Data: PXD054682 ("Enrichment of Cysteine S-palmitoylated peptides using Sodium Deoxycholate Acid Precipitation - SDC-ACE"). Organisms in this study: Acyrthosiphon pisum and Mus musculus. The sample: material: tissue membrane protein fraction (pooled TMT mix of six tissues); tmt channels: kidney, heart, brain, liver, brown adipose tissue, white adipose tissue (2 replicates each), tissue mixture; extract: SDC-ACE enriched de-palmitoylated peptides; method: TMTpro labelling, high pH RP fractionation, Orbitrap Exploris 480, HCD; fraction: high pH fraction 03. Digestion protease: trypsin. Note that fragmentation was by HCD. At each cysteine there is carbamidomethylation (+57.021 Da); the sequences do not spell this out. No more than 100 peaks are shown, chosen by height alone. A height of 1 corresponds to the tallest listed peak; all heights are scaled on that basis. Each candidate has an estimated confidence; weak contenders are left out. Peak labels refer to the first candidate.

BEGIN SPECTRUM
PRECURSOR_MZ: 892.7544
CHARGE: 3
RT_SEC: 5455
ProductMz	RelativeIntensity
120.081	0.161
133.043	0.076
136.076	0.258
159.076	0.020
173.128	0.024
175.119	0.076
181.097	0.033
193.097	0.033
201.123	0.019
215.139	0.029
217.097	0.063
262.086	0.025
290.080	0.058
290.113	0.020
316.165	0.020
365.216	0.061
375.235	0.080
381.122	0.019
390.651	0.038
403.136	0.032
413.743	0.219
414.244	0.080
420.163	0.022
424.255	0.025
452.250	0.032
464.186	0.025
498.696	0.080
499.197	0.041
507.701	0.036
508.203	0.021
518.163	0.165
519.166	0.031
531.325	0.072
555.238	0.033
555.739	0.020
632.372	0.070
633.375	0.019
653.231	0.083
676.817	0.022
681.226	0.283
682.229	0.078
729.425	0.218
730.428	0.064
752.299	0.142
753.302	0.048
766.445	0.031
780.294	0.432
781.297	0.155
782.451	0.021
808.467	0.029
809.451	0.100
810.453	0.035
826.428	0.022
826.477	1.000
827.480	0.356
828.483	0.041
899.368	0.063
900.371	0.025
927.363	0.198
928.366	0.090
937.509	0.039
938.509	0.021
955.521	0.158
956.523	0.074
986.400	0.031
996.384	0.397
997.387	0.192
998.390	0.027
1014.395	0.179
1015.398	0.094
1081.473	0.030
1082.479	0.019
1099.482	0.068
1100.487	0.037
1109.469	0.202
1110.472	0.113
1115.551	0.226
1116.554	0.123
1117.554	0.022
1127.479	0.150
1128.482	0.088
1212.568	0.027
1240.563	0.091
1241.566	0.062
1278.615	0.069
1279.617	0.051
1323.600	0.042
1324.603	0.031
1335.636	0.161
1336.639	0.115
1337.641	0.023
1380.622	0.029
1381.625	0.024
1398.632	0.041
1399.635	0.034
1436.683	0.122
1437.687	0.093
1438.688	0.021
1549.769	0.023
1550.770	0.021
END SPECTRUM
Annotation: y1 +R at 175.119, y3 +SL at 375.235, y5 +GV at 531.325, y6 +T at 632.372, y7 +P at 729.425, y7++ at 365.216, y8 +P at 826.477, y8++ at 413.743, y9 +E at 955.521, y10 +C at 1115.551, y11 +Y at 1278.615, y12 +G at 1335.636, y13 +T at 1436.683, y14 +L at 1549.769, b4 at 403.136, b5 +D at 518.163, b6 +Y at 681.226, b7 +V at 780.294, b7++ at 390.651, b8 +F at 927.363, b8++ at 464.186, b9 +S at 1014.395, b9++ at 507.701, b10 +L at 1127.479, b11 +L at 1240.563, b13 +TG at 1398.632, y8-H2O at 808.467, y8-NH3 at 809.451, y9-H2O at 937.509, b9-H2O at 996.384, b9-H2O++ at 498.696, b10-H2O at 1109.469, b10-H2O++ at 555.238, b12-H2O at 1323.600, b13-H2O at 1380.622, a6 at 653.231, a7 at 752.299, a8 at 899.368, a9 at 986.400, a10 at 1099.482, a11 at 1212.568, TG internal at 159.076, SL-CO internal at 173.128, SL internal at 201.123, LT internal at 215.139, CE-CO internal at 262.086, CE internal at 290.080, GYC internal at 381.122, PPTGV internal at 452.250, imm. F at 120.081, imm. C(cam) at 133.043, imm. Y at 136.076, y8++ 13C at 414.244, b9-H2O++ 13C at 499.197, b9++ 13C at 508.203, b5 13C at 519.166, b10-H2O++ 13C at 555.739, y6 13C at 633.375, b6 13C at 682.229, y7 13C at 730.428, a7 13C at 753.302, b7 13C at 781.297, y8-NH3 13C at 810.453, y8 13C at 827.480, y8 13C2 at 828.483, a8 13C at 900.371, b8 13C at 928.366, y9-H2O 13C at 938.509, y9 13C at 956.523, b9-H2O 13C at 997.387, b9-H2O 13C2 at 998.390, b9 13C at 1015.398, a10 13C at 1100.487, b10-H2O 13C at 1110.472, y10 13C at 1116.554, y10 13C2 at 1117.554, b10 13C at 1128.482, b11 13C at 1241.566, y11 13C at 1279.617, b12-H2O 13C at 1324.603, y12 13C at 1336.639, y12 13C2 at 1337.641, b13-H2O 13C at 1381.625, b13 13C at 1399.635, y13 13C at 1437.687, y13 13C2 at 1438.688, y14 13C at 1550.770
Hits:
* HGGEDYVFSLLTGYCEPPTGVSLR and a sodium ion in place of a proton (+21.982 Da), position not fixed by the fragments [fairly high, 90%]
Protein match: Cytochrome c1, heme protein, mitochondrial (Cyc1, Q9D0M3); Organism: Mus musculus; Measured neutral mass: 2675.241 Da